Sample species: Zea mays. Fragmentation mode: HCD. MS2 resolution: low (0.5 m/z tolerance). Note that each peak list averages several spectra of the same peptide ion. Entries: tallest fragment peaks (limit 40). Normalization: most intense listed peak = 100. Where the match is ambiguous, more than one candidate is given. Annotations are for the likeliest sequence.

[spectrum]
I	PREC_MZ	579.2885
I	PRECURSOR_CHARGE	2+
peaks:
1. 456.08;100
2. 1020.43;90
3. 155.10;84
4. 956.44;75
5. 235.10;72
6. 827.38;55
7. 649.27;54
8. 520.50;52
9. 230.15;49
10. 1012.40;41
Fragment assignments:
mz,ion
1020.43,y9
Putative peptide: HAQFLNDANK, tentative, 60%